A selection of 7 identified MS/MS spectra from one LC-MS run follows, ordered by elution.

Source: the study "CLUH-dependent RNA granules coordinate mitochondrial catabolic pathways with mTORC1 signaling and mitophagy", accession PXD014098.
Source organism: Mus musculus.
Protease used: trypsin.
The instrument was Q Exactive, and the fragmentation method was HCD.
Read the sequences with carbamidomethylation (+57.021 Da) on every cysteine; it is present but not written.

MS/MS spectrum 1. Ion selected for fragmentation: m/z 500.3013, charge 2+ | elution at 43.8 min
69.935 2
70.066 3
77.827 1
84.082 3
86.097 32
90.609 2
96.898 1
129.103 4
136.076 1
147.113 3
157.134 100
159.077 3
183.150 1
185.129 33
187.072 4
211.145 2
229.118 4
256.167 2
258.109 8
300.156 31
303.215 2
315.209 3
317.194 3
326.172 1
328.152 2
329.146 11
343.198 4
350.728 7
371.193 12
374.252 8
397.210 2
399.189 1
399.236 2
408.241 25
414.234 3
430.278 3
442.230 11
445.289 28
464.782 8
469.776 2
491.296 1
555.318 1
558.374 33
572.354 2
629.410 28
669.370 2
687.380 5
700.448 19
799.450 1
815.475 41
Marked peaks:
147.113	y1
303.215	y2
374.252	y3
445.289	y4
558.374	y5
629.410	y6
315.209	y6^2
700.448	y7
350.728	y7^2
815.475	y8
408.241	y8^2
464.782	y9^2
185.129	b2
300.156	b3
371.193	b4
442.230	b5
555.318	b6
129.103	y1-H2O
399.236	y8-H2O^2
157.134	a2
343.198	a4
414.234	a5
491.296	parent-H2O^2
159.077	DA-CO internal
187.072	DA internal
229.118	ID internal
256.167	AAL internal
258.109	DAA internal
84.082	imm(K-NH3)
86.097	imm(L/I)
First choice: AIDAALAARK
Chance of being right: 0.99
Close rivals: none in contention
Precursor error: +0.8 ppm; Share of listed intensity explained: 90%; Protein match: Delta-1-pyrroline-5-carboxylate dehydrogenase, mitochondrial (Aldh4a1, Q8CHT0); Protein's organism: Mus musculus; Order taken from the database: none

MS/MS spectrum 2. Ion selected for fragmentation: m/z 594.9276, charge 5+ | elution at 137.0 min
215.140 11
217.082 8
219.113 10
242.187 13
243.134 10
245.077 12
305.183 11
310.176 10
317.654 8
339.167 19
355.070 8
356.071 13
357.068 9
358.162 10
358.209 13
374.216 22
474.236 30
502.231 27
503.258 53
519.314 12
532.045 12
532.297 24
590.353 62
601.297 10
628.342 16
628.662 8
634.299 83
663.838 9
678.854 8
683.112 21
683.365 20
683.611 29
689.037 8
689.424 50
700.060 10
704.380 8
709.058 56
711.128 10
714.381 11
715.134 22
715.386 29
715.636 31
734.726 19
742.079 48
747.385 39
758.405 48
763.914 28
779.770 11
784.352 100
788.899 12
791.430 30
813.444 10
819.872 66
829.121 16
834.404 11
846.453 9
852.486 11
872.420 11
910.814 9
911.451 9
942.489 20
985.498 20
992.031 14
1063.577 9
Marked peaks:
374.216	y3
503.258	y4
634.299	y5
317.654	y5^2
747.385	y6
846.453	y7
763.914	y13^2
689.037	y18^3
734.726	y19^3
758.405	y20^3
791.430	y21^3
829.121	y22^3
242.187	b2
709.058	b19^3
742.079	b20^3
779.770	b21^3
714.381	b13-NH3^2
358.162	DEI internal
502.231	IMEQ internal
First choice: LKDEIVAHLRGPDGRPLQEVIMEQAR
Chance of being right: 0.90
Close rivals: none in contention
Precursor error: +4.9 ppm; Share of listed intensity explained: 39%; Protein match: Complex I intermediate-associated protein 30, mitochondrial (Ndufaf1, Q9CWX2); Protein's organism: Mus musculus; Order taken from the database: L1-K2, D3-E4, L9-D13, G14-E19, Q24-R26

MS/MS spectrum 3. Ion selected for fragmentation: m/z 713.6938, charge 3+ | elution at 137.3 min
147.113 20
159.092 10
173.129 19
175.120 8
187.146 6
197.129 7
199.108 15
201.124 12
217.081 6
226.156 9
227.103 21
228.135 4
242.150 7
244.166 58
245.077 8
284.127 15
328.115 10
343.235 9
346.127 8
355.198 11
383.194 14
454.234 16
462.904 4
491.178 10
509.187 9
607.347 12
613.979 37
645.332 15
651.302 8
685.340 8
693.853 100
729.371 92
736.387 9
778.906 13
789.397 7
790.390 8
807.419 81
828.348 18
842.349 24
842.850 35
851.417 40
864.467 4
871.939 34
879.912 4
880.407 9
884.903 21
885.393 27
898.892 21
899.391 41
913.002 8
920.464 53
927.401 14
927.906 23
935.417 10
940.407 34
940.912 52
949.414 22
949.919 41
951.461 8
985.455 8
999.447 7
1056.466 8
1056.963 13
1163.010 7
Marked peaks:
175.120	y1
645.332	y11^2
693.853	y12^2
729.371	y13^2
778.906	y14^2
807.419	y15^2
871.939	y16^2
920.464	y17^2
613.979	y17^3
685.340	y12-NH3^2
228.135	GVA internal
284.127	PEG internal
355.198	PGLS internal
383.194	PEGV internal
454.234	PEGVA internal
First choice: ADLPEGVAPPGLSPAEFCRR
Chance of being right: 0.90
Close rivals: none in contention
Precursor error: +0.8 ppm; Share of listed intensity explained: 39%; Order taken from the database: A1-L3, P10-R19

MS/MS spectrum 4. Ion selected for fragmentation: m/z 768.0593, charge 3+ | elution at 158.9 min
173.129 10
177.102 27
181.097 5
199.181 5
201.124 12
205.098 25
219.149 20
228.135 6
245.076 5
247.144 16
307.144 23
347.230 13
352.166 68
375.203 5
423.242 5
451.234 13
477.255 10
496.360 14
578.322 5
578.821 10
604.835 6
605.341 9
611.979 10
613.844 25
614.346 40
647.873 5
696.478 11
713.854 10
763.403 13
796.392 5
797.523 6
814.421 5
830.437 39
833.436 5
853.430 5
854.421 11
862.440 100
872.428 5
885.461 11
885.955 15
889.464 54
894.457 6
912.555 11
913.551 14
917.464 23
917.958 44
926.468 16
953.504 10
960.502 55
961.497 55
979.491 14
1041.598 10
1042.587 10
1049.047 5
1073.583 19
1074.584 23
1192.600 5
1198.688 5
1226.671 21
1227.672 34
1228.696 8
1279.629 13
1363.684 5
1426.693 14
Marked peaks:
979.491	y8
1192.600	y10
1279.629	y11
1426.693	y12
713.854	y12^2
862.440	y15^2
926.468	y16^2
205.098	b2
352.166	b3
451.234	b4
201.124	y2-NH3
830.437	y15-CH4SO^2
853.430	y15-H2O^2
917.464	y16-H2O^2
917.958	y16-NH3^2
177.102	a2
423.242	a4
375.203	FVQ internal
First choice: GFFVQPTVFSNVTDEM[Oxidation]RIAK
Chance of being right: 0.90
Close rivals: none in contention
Precursor error: +4.2 ppm; Share of listed intensity explained: 40%; Order taken from the database: G1-F2, P6-V8, N11-V12, T13-K20
Further peaks fit a co-eluting peptide: IRLISLTDENALAGNEELTVK (3+, m/z 767.09): y3 347.230, b4 496.360, b6 696.478, b7 797.523, y8 889.464, b8 912.555, y9 960.502, b9 1041.598, y10 1073.583, b11 1226.671

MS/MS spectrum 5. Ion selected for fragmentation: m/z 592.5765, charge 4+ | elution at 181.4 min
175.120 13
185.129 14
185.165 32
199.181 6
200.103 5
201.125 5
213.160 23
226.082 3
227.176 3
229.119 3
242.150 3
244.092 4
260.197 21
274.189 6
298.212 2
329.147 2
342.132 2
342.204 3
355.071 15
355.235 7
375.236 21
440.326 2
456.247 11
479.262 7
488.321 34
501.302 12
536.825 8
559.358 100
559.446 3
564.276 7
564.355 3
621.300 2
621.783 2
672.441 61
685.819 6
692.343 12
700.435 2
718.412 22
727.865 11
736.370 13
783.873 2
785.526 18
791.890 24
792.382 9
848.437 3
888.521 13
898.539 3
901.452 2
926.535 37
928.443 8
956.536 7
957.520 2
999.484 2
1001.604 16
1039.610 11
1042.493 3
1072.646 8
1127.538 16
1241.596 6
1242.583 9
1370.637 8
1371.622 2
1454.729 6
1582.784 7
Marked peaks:
175.120	y1
274.189	y2
375.236	y3
488.321	y4
559.358	y5
672.441	y6
785.526	y7
956.536	y17^2
213.160	b2
342.204	b3
456.247	b4
692.343	b12^2
1454.729	b13
727.865	b13^2
1582.784	b14
791.890	b14^2
848.437	b15^2
185.165	a2
185.129	IA internal
199.181	II-CO internal
200.103	AQ internal
201.125	TV internal
226.082	EN-H2O internal
227.176	II internal
229.119	VE internal
242.150	QI internal
244.092	EN internal
298.212	IIA internal
329.147	EAQ internal
342.132	PED internal
355.235	QII internal
First choice: IVENPEDSRTLEAQIIALTVR
Chance of being right: 0.99
Close rivals: none in contention
Precursor error: -1.5 ppm; Share of listed intensity explained: 61%; Protein match: Small ribosomal subunit protein uS15m (Mrps15, Q9DC71); Protein's organism: Mus musculus; Order taken from the database: I1-V2, P5-E12

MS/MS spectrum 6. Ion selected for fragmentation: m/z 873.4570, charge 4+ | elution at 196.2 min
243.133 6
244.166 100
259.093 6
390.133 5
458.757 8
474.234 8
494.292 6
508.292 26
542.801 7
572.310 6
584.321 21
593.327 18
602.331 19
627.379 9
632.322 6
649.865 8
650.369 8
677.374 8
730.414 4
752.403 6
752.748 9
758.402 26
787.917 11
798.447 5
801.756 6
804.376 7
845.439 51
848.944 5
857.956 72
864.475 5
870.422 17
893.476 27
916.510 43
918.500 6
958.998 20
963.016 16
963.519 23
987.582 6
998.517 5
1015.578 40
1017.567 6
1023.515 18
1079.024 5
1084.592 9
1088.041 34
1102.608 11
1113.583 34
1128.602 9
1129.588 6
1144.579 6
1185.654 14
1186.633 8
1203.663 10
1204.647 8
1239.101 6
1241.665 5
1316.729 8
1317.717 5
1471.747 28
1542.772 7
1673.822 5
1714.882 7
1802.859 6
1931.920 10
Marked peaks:
244.166	y2
632.322	y6
804.376	y8
1113.583	y11
1241.665	y12
857.956	y17^2
572.310	y17^3
893.476	y18^2
958.998	y19^2
1023.515	y20^2
1088.041	y21^2
1144.579	y22^2
677.374	b5
916.510	b8
458.757	b8^2
1015.578	b9
508.292	b9^2
1102.608	b10
1203.663	b11
602.331	b11^2
1316.729	b12
787.917	b14^2
998.517	y10-H2O
848.944	y17-H2O^2
1079.024	y21-H2O^2
1084.592	b10-H2O
542.801	b10-H2O^2
1185.654	b11-H2O
1186.633	b11-NH3
593.327	b11-H2O^2
649.865	b12-H2O^2
650.369	b12-NH3^2
987.582	a9
243.133	LE internal
259.093	EE internal
390.133	EEM internal
474.234	PGTAF internal
First choice: MLLRYPAAVSTLEEMAPGTAFKPVIGDSSVDPK
Chance of being right: 0.90
Close rivals: none in contention
Precursor error: +2.9 ppm; Share of listed intensity explained: 67%; Protein match: 2-oxoadipate dehydrogenase complex component E1 (Dhtkd1, A2ATU0); Protein's organism: Mus musculus; Order taken from the database: M1-Y5, P6-A8, P17-F21, P23-I25, G26-D27, S28-D31, P32-K33

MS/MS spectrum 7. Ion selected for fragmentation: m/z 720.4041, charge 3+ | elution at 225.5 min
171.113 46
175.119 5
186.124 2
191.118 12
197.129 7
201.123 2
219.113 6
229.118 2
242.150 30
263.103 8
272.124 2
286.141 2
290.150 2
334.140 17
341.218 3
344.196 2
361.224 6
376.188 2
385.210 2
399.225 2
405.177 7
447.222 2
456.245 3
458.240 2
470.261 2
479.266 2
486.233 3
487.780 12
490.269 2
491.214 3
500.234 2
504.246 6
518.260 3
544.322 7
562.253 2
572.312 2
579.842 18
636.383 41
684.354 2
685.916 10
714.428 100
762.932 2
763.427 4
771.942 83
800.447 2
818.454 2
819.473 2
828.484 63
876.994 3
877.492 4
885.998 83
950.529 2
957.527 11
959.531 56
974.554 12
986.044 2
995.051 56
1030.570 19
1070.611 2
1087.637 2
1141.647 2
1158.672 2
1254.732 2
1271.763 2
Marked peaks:
175.119	y1
877.492	y8
974.554	y9
487.780	y9^2
1087.637	y10
544.322	y10^2
1158.672	y11
579.842	y11^2
1271.763	y12
636.383	y12^2
685.916	y13^2
714.428	y14^2
771.942	y15^2
828.484	y16^2
885.998	y17^2
959.531	y18^2
995.051	y19^2
1030.570	y20^2
171.113	b2
242.150	b3
504.246	b5
957.527	y9-NH3
479.266	y9-NH3^2
1070.611	y10-NH3
1141.647	y11-NH3
1254.732	y12-NH3
762.932	y15-H2O^2
763.427	y15-NH3^2
819.473	y16-H2O^2
876.994	y17-H2O^2
950.529	y18-H2O^2
986.044	y19-H2O^2
486.233	b5-H2O
191.118	AF-CO internal
201.123	SI internal
219.113	AF internal
229.118	DL internal
263.103	FD internal
272.124	DGV internal
286.141	LDG internal
290.150	AAF internal
334.140	AFD internal
341.218	GVLA internal
376.188	FDL internal
385.210	LDGV internal
405.177	AAFD internal
447.222	AFDL internal
491.214	FDLD internal
First choice: VAAFDLDGVLALPSIAGAFRR
Chance of being right: 0.99
Close rivals: none in contention
Precursor error: +0.3 ppm; Share of listed intensity explained: 95%; Protein match: Bifunctional epoxide hydrolase 2 (Ephx2, P34914); Protein's organism: Mus musculus; Order taken from the database: S14-R20